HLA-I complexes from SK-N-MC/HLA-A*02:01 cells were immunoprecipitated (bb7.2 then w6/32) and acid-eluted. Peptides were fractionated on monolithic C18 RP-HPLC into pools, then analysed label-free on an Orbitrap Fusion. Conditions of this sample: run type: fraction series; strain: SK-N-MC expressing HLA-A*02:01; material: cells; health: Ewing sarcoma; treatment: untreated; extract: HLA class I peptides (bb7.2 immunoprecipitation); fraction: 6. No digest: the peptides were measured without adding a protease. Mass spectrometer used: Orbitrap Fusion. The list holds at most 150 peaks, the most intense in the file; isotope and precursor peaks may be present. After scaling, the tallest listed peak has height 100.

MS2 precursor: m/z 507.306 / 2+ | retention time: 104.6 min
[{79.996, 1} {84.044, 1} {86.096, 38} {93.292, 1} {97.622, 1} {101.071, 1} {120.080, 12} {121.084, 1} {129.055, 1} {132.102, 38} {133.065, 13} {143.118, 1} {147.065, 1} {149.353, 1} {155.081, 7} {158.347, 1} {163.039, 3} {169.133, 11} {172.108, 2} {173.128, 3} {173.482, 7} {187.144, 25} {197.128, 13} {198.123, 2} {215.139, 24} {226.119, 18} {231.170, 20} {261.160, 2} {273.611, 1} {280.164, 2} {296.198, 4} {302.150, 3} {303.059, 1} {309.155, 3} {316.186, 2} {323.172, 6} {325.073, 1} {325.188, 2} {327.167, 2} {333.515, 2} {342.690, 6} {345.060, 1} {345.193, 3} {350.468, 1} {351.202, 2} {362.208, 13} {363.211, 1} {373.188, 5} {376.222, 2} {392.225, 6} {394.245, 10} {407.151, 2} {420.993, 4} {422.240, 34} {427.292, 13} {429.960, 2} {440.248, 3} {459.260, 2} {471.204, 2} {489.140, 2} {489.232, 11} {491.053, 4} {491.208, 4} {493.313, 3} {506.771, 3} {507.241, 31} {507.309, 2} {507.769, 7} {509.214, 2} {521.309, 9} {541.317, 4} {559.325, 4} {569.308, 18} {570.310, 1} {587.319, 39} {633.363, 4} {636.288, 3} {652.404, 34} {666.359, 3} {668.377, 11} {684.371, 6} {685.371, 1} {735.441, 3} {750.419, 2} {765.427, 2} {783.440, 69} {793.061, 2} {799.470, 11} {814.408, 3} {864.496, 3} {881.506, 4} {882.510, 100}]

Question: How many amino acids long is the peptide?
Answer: 10 residues.

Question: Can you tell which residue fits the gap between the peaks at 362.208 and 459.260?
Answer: Delta = 97.052; match: proline (P) (residue mass 97.053).

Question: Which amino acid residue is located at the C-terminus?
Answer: Leucine or isoleucine (L/I)

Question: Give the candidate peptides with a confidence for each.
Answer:
1. TLFPGAPVVL [firm, 99%]

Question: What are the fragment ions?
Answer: 882.510 b9+, 783.440 b8+, 587.319 b6+, 86.096 imm(L/I), 132.102 y1+, 652.404 y7+, 422.240 internal PGAPV, 187.144 a2+, 215.139 b2+, 231.170 y2+, 569.308 b6-H2O+, 226.119 internal PGA, 427.292 y4+, 362.208 b3+, 197.128 b2-H2O+, 120.080 imm(F), 799.470 y8+, 521.309 internal PGAPVV, 155.081 internal PG, 684.371 b7+, 323.172 internal PGAP, 373.188 internal FPGA, 296.198 internal PVV, 559.325 a6+, 864.496 b9-H2O+, 302.150 internal FPG, 666.359 b7-H2O+, 325.188 internal GAPV, 459.260 b4+, 765.427 b8-H2O+, 507.309 parent++, 261.160 internal LF, 121.084 imm(F) iso1, 363.211 b3+ iso1, 685.371 b7+ iso1, 570.310 b6-H2O+ iso1